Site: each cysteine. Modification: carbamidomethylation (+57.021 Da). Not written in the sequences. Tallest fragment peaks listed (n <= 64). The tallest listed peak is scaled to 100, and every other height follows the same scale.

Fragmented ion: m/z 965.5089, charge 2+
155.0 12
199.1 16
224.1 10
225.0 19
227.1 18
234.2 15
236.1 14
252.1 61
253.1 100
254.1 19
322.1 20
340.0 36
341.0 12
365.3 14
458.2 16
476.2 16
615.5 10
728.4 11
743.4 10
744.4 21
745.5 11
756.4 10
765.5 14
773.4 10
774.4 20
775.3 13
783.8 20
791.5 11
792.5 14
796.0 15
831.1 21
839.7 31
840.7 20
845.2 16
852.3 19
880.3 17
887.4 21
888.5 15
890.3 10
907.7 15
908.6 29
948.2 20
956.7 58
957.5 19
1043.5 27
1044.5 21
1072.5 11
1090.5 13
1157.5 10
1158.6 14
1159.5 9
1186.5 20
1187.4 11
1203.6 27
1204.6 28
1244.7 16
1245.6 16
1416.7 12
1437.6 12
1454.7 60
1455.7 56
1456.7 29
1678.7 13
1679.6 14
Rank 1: DHSK(+8)PISNPSDNK(+8)ELPK(+8) - very strong
PTMs: a heavy SILAC label on K4, a heavy SILAC label on K13 and a heavy SILAC label on K17 | Elemental formula: C63[13C]18H132N18[15N]6O29 | Theoretical neutral mass: 1929.0018 Da | Explained intensity: 56% | Backbone bonds with an ion: 10 of 16 | Source protein: Trans-Golgi network integral membrane protein 2 (TGOLN2, O43493) | Order taken from the database: D1-H2, P5-I6, P9-D11, N12-E14
Fragment matches:
155.0 12 y1
199.1 16 n/a
224.1 10 n/a
225.0 19 a2
227.1 18 n/a
234.2 15 n/a
236.1 14 n/a
252.1 61 y2
253.1 100 b2
254.1 19 n/a
322.1 20 b3-H2O
340.0 36 b3
341.0 12 n/a
365.3 14 y3
458.2 16 b4-H2O
476.2 16 b4
615.5 10 n/a
728.4 11 n/a
743.4 10 n/a
744.4 21 y6
745.5 11 y6 13C
756.4 10 b7-NH3
765.5 14 n/a
773.4 10 b7
774.4 20 n/a
775.3 13 n/a
783.8 20 n/a
791.5 11 n/a
792.5 14 n/a
796.0 15 y14++
831.1 21 n/a
839.7 31 y15++
840.7 20 n/a
845.2 16 n/a
852.3 19 n/a
880.3 17 n/a
887.4 21 b8
888.5 15 b8 13C
890.3 10 n/a
907.7 15 n/a
908.6 29 n/a
948.2 20 n/a
956.7 58 parent-H2O++
957.5 19 n/a
1043.5 27 y9
1044.5 21 y9 13C
1072.5 11 n/a
1090.5 13 n/a
1157.5 10 y10
1158.6 14 n/a
1159.5 9 n/a
1186.5 20 b11
1187.4 11 b11 13C
1203.6 27 n/a
1204.6 28 n/a
1244.7 16 y11
1245.6 16 n/a
1416.7 12 n/a
1437.6 12 n/a
1454.7 60 y13
1455.7 56 y13 13C
1456.7 29 n/a
1678.7 13 b15
1679.6 14 b15 13C

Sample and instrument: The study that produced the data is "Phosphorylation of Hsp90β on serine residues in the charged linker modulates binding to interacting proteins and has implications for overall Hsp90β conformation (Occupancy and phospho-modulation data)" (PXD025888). The sample derives from Homo sapiens. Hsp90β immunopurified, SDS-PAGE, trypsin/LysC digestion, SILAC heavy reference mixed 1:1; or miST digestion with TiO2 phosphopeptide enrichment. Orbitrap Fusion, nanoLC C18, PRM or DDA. Acquisition was done on Orbitrap Fusion. Low-resolution MS/MS; allow 0.5 m/z on fragment masses.